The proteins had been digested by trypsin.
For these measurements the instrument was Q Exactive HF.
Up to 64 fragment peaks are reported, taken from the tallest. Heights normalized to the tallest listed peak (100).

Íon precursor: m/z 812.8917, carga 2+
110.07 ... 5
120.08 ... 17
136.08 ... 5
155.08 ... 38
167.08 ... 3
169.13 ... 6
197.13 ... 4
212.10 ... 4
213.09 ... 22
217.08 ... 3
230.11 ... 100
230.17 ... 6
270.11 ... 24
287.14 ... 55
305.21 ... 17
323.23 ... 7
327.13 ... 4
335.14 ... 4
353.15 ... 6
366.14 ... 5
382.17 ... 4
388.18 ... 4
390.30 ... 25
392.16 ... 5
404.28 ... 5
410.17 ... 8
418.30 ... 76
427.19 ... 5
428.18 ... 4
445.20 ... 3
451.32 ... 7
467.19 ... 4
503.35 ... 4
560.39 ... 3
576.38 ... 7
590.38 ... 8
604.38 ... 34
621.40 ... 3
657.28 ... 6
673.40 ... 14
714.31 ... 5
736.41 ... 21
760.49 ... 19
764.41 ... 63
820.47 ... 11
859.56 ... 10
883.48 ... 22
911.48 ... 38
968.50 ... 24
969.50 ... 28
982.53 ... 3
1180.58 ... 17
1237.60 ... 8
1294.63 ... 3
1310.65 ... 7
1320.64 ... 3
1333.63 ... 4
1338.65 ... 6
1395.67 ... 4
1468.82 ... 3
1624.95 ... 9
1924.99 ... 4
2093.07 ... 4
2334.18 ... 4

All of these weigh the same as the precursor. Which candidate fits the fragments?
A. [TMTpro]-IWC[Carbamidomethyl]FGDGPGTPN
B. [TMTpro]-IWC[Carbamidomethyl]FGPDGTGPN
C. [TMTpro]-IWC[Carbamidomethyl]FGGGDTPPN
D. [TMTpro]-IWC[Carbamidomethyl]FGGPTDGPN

The answer is B. Matched b and y ions per candidate: 12 for A, 15 for B, 9 for C and 11 for D.

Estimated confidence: confident
Interpreted peaks:
- 230.11: y(2) +PN
- 287.14: y(3) +G
- 388.18: y(4) +T
- 445.20: y(5) +G
- 657.28: y(7) +PD
- 714.31: y(8) +G
- 418.30: b(1) +[TMTpro]-I
- 604.38: b(2) +W
- 764.41: b(3) +C[Carbamidomethyl]
- 911.48: b(4) +F
- 968.50: b(5) +G
- 1180.58: b(7) +PD
- 1237.60: b(8) +G
- 1338.65: b(9) +T
- 1395.67: b(10) +G
- 212.10: y(2)-H2O
- 213.09: y(2)-NH3
- 270.11: y(3)-NH3
- 427.19: y(5)-H2O
- 428.18: y(5)-NH3
- 1320.64: b(9)-H2O
- 390.30: a(1)
- 576.38: a(2)
- 736.41: a(3)
- 883.48: a(4)
- 1310.65: a(9)
- 155.08: int(GP)
- 327.13: int(GPDG)
- 120.08: immonium F
- 305.21: cleaved tag
- 969.50: b(5) isotope